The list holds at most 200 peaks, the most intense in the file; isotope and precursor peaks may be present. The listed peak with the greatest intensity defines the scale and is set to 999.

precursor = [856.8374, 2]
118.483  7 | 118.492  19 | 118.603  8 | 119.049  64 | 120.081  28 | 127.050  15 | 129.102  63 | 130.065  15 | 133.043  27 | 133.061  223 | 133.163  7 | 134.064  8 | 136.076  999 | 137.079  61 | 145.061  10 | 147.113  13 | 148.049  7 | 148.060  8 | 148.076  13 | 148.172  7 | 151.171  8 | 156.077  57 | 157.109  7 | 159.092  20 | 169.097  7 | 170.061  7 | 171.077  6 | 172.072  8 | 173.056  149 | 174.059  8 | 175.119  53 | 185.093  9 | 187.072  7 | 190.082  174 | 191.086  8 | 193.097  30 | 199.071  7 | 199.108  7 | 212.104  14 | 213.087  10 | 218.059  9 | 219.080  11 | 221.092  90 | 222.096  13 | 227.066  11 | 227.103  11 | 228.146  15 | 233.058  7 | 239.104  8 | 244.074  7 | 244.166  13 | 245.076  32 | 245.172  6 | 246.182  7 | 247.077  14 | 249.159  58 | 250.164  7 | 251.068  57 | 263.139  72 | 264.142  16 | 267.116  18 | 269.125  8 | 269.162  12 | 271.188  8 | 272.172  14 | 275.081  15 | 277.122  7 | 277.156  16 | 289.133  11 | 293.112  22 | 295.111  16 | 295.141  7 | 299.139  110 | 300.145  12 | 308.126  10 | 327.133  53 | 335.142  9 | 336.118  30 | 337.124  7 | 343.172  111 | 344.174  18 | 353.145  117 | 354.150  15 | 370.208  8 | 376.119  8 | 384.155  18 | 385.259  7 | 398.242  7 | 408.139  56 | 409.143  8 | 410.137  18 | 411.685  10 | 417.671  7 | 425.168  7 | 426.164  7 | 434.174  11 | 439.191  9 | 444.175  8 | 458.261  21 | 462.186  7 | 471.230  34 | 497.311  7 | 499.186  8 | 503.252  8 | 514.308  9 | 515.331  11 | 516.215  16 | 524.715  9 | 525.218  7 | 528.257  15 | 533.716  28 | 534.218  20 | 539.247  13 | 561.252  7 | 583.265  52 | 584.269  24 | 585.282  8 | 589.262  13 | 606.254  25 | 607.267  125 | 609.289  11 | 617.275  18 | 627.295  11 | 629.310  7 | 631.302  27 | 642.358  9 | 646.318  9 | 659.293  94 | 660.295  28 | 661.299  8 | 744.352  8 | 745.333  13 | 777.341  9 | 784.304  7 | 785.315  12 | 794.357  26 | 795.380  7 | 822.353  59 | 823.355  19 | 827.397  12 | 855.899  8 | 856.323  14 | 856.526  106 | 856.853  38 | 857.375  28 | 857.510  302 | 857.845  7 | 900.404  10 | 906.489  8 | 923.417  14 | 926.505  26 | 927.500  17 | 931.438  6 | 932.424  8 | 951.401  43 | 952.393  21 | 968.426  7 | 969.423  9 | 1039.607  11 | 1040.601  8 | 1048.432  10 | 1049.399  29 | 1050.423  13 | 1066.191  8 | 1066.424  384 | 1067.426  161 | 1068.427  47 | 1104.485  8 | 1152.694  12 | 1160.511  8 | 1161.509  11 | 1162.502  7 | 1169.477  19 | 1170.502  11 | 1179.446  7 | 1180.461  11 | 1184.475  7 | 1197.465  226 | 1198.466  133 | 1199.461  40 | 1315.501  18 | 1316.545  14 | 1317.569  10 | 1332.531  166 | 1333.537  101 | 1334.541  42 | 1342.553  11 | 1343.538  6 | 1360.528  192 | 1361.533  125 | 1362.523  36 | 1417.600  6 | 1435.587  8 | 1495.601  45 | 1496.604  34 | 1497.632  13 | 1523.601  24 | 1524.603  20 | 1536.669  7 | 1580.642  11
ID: RADQGMYEDMYYGN
Probability correct: 99%
Other contenders: none close
Modified residues: none
Monoisotopic mass: 1711.6607 Da
Precursor error: -0.2 ppm
Bond coverage: 12 of 13
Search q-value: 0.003
Measured neutral mass: 1711.660 Da
Residues whose order the peaks leave open: R1-A2
Assignments:
y1 133.061
y2 190.082
y3 353.145
b2 228.146
b3 343.172
b4 471.230
b5 528.257
b6 659.293
b7 822.353
b7++ 411.685
b8 951.401
b9 1066.424
b9++ 533.716
b10 1197.465
b11 1360.528
b12 1523.601
y2-H2O 172.072
y2-NH3 173.056
y3-NH3 336.118
y4-NH3 499.186
b9-NH3 1049.399
b9-H2O++ 524.715
b10-H2O 1179.446
a6 631.302
a7 794.357
a10 1169.477
a11 1332.531
a12 1495.601
internal AD 187.072
internal YG-CO 193.097
internal DM-CO 219.080
internal YG 221.092
internal ED-H2O 227.066
internal ED 245.076
internal DM 247.077
internal MY-CO 267.116
internal YE 293.112
internal MY 295.111
internal YY-CO 299.139
internal YY 327.133
internal EDM 376.119
internal YYG 384.155
internal YED 408.139
internal DMY 410.137
imm(Y) 136.076
y1 13C 134.064
imm(Y) 13C 137.079
y2-NH3 13C 174.059
y2 13C 191.086
internal YG 13C 222.096
internal YY-CO 13C 300.145
y3-NH3 13C 337.124
b3 13C 344.174
y3 13C 354.150
internal YED 13C 409.143
b9-H2O++ 13C 525.218
b9++ 13C 534.218
b6 13C 660.295
b6 13C2 661.299
b7 13C 823.355
b9 13C 1067.426
b9 13C2 1068.427
b10 13C 1198.466
b10 13C2 1199.461
a11 13C 1333.537
a11 13C2 1334.541
b11 13C 1361.533
a12 13C 1496.604
b12 13C 1524.603

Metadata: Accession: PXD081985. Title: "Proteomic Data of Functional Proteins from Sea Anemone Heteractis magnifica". Sample details: organism: Heteractis magnifica; material: tentacle tissue. Enzyme used for proteolysis: trypsin. Measured on Q Exactive (HCD).